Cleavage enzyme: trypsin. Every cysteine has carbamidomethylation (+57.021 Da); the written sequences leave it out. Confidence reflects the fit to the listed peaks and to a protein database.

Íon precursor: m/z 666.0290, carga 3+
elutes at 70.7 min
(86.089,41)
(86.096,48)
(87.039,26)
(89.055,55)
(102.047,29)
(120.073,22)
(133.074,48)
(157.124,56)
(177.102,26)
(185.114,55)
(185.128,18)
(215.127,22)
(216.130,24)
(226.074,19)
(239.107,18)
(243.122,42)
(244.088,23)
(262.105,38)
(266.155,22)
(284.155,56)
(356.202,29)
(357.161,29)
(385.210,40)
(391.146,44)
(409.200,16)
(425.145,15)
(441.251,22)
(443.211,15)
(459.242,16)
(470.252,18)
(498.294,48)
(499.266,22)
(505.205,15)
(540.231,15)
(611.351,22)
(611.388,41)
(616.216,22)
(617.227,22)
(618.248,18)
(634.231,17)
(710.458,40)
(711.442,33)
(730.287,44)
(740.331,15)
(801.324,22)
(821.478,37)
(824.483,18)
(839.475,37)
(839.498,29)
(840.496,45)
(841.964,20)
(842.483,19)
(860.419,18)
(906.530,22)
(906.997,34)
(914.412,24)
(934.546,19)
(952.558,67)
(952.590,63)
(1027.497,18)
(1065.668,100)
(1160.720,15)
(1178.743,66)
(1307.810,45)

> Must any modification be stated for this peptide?
No, none.

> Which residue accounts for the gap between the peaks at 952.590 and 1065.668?
The distance between the peaks is 113.078, which fits the residue mass of leucine or isoleucine (L/I), 113.084.

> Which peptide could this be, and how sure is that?
#1 ALENFNELLIEVILTHK	0.99

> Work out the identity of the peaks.
  86.10 imm. L/I
  185.13 b2
  498.29 y4
  505.21 internal ENFN
  611.39 y5
  710.46 y6
  821.48 y7-18
  839.50 y7
  841.96 y14^2
  914.41 b8-17
  952.59 y8
  1027.50 b9-17
  1065.67 y9
  1160.72 y10-18
  1178.74 y10
  1307.81 y11

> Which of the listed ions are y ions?
y4, y5, y6, y7, y8, y9, y10, y11 and y14.

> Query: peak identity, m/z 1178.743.
m/z 1178.743 is labelled y10, which refers to the last 10 residues (LLIEVILTHK), charge 1+.